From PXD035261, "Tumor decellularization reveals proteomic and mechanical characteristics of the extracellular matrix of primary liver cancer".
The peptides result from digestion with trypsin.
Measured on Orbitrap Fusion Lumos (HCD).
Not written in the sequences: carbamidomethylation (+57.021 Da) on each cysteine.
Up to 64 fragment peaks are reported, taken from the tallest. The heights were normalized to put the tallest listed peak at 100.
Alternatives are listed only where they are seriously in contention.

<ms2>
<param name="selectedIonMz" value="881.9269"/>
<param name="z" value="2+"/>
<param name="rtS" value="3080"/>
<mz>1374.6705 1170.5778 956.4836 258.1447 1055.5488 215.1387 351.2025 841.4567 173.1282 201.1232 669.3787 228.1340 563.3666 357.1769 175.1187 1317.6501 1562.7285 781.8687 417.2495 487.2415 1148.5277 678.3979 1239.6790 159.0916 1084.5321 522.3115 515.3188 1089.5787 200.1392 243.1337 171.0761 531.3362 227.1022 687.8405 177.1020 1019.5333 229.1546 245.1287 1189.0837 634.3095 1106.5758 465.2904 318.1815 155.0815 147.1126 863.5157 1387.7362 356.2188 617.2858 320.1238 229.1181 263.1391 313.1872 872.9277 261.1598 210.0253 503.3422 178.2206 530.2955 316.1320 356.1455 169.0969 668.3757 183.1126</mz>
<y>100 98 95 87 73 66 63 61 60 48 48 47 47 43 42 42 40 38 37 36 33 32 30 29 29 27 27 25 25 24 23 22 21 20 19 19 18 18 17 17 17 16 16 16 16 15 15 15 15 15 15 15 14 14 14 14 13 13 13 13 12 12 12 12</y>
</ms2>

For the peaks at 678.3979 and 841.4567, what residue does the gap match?
Gap of 163.0588 observed, consistent with residue mass 163.0633 for tyrosine (Y).

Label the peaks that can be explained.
{"175.1187": "y1 +R", "563.3666": "y4 +FLK", "678.3979": "y5 +D", "841.4567": "y6 +Y", "956.4836": "y7 +D", "1055.5488": "y8 +V", "1170.5778": "y9 +D", "1317.6501": "y10 +F", "1374.6705": "y11 +G", "687.8405": "y11++", "1562.7285": "y13 +GM", "781.8687": "y13++", "201.1232": "b2 +SL", "258.1447": "b3 +G", "183.1126": "b2-H2O", "173.1282": "a2", "872.9277": "precursor-H2O++", "261.1598": "internal FL", "320.1238": "internal GFD"}

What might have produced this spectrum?
SLGMGFDVDYDFLKR
How sure: secure, 99%